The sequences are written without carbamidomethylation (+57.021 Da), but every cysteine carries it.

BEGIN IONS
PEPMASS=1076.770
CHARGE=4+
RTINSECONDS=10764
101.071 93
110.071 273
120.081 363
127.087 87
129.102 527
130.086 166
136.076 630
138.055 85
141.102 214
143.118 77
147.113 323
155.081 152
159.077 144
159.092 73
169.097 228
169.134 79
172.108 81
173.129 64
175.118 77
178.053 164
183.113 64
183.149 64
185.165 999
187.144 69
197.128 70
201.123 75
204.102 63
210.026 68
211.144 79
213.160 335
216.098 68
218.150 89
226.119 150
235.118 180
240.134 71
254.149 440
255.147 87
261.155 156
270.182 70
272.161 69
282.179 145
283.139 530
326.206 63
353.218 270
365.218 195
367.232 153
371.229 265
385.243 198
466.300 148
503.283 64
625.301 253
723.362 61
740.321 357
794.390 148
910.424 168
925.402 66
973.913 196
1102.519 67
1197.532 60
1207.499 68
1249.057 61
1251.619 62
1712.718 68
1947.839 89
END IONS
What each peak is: {"imm H": 110.071, "imm F": 120.081, "y1-H2O": 129.102, "y1-NH3": 130.086, "y1": 147.113, "int(GT)": 159.077, "int(VP-CO)": 169.134, "y3^2+": 183.113, "a2": 185.165, "int(VP)": 197.128, "y2-NH3": 201.123, "b2": 213.160, "int(TN)": 216.098, "y2": 218.150, "int(PH)": 235.118, "int(IGT-H2O)": 254.149, "b3": 270.182, "int(IGT)": 272.161, "b4-H2O": 353.218, "y3": 365.218, "b4": 371.229, "int(IGTL)": 385.243, "b5-H2O": 466.300, "y5": 625.301, "y6": 740.321, "y8": 910.424, "y16^2+": 925.402, "y17^2+": 973.913, "y15": 1712.718}
Best candidate: VIGTLLGTVDKHSVEVTNCFSVPHNESEDEVAVDMEFAK isolated at M+1
Est. probability: 85%
Next best: none in contention
Elemental formula: C186H292N48O65S2; Calculated mass: 4302.0461 Da; Matched intensity: 60%; Bond coverage: 12 of 38; Protein match: Eukaryotic translation initiation factor 3 subunit F (EIF3F, O00303); Species: Homo sapiens; Residues the ladder does not order: V1-I2, L5-V22, N25-V31, A32-V33, M35-E36

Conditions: Sample species: Homo sapiens. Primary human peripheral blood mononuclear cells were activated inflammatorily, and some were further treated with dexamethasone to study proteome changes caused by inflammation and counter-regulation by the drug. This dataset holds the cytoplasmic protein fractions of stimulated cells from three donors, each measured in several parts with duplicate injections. Conditions of this sample: material: peripheral blood mononuclear cells; treatment: inflammatory stimulation; extract: cytoplasmic protein fraction; method: Q Exactive, shotgun LC-MS/MS. Cleaved with trypsin. Fragmentation was done with HCD.